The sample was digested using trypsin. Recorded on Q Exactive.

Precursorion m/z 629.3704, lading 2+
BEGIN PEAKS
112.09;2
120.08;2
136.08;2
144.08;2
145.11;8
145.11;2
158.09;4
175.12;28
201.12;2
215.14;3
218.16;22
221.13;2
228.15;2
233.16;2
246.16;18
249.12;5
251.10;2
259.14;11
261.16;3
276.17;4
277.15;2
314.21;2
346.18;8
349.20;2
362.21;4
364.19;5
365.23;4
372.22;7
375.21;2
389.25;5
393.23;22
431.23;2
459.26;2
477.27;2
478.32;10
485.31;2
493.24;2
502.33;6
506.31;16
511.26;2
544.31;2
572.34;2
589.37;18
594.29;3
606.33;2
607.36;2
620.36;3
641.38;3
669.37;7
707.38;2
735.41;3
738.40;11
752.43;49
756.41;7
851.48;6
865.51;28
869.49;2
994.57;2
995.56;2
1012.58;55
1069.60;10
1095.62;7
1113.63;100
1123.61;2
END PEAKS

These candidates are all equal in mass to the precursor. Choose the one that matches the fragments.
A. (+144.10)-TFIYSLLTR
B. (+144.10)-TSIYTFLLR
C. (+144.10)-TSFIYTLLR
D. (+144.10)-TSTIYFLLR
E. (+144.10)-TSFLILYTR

Choice A, (+144.10)-TFIYSLLTR.

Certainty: 99%
Explained peaks: y8 = 1012.58; y6 = 752.43; y7 = 865.51; y1 = 175.12; b2 = 393.23; a1 = 218.16; b1 = 246.16; y5 = 589.37; b3 = 506.31; y2-NH3 = 259.14; b5-H2O = 738.40; a3 = 478.32; int. IYS-H2O = 346.18; whole tag = 145.11; b5 = 756.41; b4 = 669.37; y3-NH3 = 372.22; b6-H2O = 851.48; y4 = 502.33; y3 = 389.25; int. IYS = 364.19; y1-NH3 = 158.09; y2 = 276.17; a2 = 365.23; p-H2O 2+ = 620.36; a4 = 641.38; int. LT = 215.14; y6-NH3 = 735.41; int. FI = 261.16; int. FI-CO = 233.16; b2-H2O = 375.21; y5-NH3 = 572.34; y4-NH3 = 485.31; Imm-Y = 136.08; int. YS = 251.10; int. IYSL = 477.27; int. SLL = 314.21; y8-H2O = 994.57; int. SL = 201.12; Imm-R-NH3 = 112.09; b6 = 869.49; int. IY = 277.15; Imm-F = 120.08; y8-NH3 = 995.56; int. FIYS = 511.26